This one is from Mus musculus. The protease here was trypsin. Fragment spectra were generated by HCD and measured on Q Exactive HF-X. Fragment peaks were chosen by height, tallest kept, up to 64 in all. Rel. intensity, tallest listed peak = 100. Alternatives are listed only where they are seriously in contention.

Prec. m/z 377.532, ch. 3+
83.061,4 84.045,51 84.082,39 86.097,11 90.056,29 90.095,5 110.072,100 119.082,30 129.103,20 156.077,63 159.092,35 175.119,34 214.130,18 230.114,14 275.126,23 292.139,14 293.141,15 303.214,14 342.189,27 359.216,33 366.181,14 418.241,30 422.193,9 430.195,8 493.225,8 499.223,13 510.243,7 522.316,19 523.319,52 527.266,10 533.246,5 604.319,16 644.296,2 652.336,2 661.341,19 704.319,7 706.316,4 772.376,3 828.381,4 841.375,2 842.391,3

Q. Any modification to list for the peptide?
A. No, there is none to report.

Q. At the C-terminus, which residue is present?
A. Lysine [K].

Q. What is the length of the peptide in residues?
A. Residue count: 9.

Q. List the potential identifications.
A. RGQQGWDRK
Probability: 0.99
Next best: none found

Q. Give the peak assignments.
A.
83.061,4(unassigned) 84.045,51(imm(Q-NH3)) 84.082,39(imm(K-NH3)) 86.097,11(unassigned) 90.056,29(unassigned) 90.095,5(unassigned) 110.072,100(unassigned) 119.082,30(unassigned) 129.103,20(y1-H2O) 156.077,63(unassigned) 159.092,35(imm(W)) 175.119,34(unassigned) 214.130,18(b2) 230.114,14(unassigned) 275.126,23(unassigned) 292.139,14(unassigned) 293.141,15(unassigned) 303.214,14(y2) 342.189,27(b3) 359.216,33(unassigned) 366.181,14(unassigned) 418.241,30(y3) 422.193,9(unassigned) 430.195,8(unassigned) 493.225,8(unassigned) 499.223,13(unassigned) 510.243,7(b5-NH3) 522.316,19(unassigned) 523.319,52(unassigned) 527.266,10(b5) 533.246,5(unassigned) 604.319,16(y4) 644.296,2(unassigned) 652.336,2(unassigned) 661.341,19(y5) 704.319,7(unassigned) 706.316,4(unassigned) 772.376,3(y6-NH3) 828.381,4(b7) 841.375,2(unassigned) 842.391,3(unassigned)

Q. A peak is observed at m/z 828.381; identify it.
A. Ion: b7. m/z: 828.381. Corresponds to the first 7 residues (RGQQGWD), charge 1+.

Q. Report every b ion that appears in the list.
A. b2, b3, b5 and b7.

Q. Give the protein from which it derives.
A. Citron Rho-interacting kinase (Cit, P49025), residues 1484 to 1492.